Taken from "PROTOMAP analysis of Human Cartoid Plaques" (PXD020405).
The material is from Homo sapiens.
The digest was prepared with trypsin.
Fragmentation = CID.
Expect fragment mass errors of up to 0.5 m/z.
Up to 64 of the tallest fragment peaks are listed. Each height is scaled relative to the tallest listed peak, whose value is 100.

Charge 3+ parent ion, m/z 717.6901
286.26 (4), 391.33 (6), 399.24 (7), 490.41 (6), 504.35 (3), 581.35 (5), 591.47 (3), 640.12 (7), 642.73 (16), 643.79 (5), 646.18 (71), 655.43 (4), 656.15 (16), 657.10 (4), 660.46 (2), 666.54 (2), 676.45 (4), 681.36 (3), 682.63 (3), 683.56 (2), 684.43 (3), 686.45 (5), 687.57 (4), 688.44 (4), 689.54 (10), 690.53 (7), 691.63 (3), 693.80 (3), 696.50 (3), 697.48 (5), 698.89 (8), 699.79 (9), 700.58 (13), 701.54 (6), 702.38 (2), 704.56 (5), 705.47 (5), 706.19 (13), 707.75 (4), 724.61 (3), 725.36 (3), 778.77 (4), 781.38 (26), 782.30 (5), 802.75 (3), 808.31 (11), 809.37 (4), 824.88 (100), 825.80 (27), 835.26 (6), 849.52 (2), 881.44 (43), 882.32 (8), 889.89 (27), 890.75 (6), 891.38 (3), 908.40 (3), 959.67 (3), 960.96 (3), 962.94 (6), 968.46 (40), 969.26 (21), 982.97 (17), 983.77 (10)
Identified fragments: 504.35 b4 | 689.54 y6 | 781.38 y14²⁺ | 824.88 y15²⁺ | 881.44 y16²⁺ | 968.46 y17²⁺
Sequences that fit:
1. TDC[+71.0371]LSLPSFENAIPMGEKK | low, 40%
Neutral mass: 2150.048 Da